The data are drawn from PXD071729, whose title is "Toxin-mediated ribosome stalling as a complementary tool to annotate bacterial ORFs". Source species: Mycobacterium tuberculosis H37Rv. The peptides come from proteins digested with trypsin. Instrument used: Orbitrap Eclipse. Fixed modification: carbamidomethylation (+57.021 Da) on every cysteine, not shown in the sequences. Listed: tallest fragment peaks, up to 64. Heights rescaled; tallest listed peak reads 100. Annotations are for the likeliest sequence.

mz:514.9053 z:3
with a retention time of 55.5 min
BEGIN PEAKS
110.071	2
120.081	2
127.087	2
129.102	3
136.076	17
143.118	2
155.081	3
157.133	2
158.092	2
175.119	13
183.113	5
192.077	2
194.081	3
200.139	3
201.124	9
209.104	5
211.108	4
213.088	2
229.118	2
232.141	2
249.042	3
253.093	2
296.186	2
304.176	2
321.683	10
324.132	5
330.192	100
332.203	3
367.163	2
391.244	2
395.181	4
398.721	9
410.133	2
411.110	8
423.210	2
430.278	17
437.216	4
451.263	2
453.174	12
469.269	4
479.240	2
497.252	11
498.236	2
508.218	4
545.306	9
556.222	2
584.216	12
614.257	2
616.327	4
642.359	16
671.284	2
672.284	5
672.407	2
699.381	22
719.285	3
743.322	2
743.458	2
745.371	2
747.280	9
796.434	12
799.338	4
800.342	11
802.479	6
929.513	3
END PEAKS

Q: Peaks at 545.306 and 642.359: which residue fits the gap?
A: With a residue mass of 97.053, proline (P) matches the gap of 97.053.

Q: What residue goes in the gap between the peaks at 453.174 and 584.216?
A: The interval measures 131.042 and matches methionine (M), residue mass 131.040.

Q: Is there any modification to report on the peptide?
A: No reportable modification.

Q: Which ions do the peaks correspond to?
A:
- y1+ +R, 175.119
- y4+ +GVV, 430.278
- y5+ +D, 545.306
- y6+ +P, 642.359
- y6++, 321.683
- y7+ +G, 699.381
- y8+ +P, 796.434
- y8++, 398.721
- b2+ +AH, 209.104
- b3+ +D, 324.132
- b4+ +E, 453.174
- b5+ +M, 584.216
- b6+ +Y, 747.280
- y1-NH3+, 158.092
- a5+, 556.222
- a6+, 719.285
- internal-PGPD, 367.163
- H immonium, 110.071
- Y immonium, 136.076

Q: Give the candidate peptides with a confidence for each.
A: AHDEMYPGPDGVVR
Assignment confidence: 99%